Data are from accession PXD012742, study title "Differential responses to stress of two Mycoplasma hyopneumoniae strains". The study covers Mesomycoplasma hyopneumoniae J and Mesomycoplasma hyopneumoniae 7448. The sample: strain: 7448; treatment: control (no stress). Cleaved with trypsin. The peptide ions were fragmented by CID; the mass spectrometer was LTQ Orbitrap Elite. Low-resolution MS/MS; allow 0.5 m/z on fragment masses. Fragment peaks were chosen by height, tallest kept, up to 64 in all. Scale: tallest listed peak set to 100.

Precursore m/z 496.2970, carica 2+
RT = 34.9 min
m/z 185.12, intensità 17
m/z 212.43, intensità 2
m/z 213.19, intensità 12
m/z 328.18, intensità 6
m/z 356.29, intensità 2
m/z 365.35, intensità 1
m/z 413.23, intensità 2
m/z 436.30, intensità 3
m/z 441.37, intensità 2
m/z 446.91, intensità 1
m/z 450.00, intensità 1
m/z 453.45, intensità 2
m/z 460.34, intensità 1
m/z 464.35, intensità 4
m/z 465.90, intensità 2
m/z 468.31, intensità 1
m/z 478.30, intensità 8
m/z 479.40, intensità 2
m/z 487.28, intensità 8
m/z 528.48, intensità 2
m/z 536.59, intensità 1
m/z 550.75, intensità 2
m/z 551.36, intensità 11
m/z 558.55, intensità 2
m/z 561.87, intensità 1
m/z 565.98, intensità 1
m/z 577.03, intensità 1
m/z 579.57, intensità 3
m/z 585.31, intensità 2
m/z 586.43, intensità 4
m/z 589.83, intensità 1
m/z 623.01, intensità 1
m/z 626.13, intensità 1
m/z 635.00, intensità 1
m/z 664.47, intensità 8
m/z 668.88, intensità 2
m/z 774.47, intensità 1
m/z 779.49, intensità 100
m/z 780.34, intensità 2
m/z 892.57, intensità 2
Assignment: VIDLSVFAK (confident)
Mods: none; Formula: C47H78N10O13; Theoretical neutral mass: 990.5750 Da; Error: +4.5 ppm; Share of listed intensity explained: 74%; Bond coverage: 4 of 8; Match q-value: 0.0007; Protein's organism: Mesomycoplasma hyopneumoniae
Peak assignments:
185.12 → a2
213.19 → b2
328.18 → b3
464.35 → y4
487.28 → p-H2O(2+)
551.36 → y5
664.47 → y6
779.49 → y7
780.34 → y7 iso1